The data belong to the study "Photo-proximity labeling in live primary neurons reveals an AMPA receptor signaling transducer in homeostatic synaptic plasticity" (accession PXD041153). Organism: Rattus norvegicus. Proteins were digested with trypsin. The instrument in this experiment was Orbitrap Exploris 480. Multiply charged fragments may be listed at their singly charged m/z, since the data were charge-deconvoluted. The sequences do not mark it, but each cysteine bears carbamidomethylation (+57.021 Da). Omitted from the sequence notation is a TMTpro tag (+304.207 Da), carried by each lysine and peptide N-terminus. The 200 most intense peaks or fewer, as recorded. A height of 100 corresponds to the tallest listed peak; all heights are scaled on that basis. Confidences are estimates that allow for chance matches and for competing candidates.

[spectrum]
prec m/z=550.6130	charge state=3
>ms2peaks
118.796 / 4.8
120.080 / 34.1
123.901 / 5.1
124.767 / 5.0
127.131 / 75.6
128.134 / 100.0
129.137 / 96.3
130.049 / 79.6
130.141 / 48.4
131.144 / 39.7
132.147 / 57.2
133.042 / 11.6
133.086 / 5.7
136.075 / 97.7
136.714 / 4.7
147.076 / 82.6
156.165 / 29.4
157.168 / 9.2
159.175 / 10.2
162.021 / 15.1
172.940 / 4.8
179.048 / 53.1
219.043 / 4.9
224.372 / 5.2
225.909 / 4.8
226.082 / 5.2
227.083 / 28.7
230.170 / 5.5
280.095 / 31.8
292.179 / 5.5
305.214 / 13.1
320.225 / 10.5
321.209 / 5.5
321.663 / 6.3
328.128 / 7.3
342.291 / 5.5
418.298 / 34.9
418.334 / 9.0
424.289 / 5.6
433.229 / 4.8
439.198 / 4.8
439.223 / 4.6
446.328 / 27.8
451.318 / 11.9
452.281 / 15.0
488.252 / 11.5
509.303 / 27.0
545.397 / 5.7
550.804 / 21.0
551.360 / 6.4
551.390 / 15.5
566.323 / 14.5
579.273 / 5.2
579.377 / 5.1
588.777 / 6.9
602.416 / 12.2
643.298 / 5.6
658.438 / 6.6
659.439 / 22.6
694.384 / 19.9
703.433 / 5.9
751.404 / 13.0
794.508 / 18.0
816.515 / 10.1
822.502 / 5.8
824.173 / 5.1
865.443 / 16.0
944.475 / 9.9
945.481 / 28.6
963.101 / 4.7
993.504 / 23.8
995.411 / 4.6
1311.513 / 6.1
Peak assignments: 147.076 [y1+ +Q], 452.281 [b1+ +F], 509.303 [b2+ +G], 566.323 [b3+ +G], 694.384 [b4+ +Q], 751.404 [b5+ +G], 865.443 [b6+ +N], 993.504 [b7+ +Q], 424.289 [a1+], 120.080 [imm(F)], 136.075 [imm(Y)], 305.214 [whole tag], 127.131 [tag reporter], 128.134 [tag reporter], 129.137 [tag reporter], 130.141 [tag reporter], 131.144 [tag reporter], 132.147 [tag reporter]
Best hit: FGGQGNQFSYIQ, probability 99%
Mods: only the fixed ones
Molecular formula: C69[13C]7H109N17[15N]2O22
Calculated monoisotopic mass: 1648.8170 Da
Bond coverage: 8 of 11
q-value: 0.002
Protein: Filaggrin-2 (FLG2, Q5D862)
Location: 303-314
Species: Homo sapiens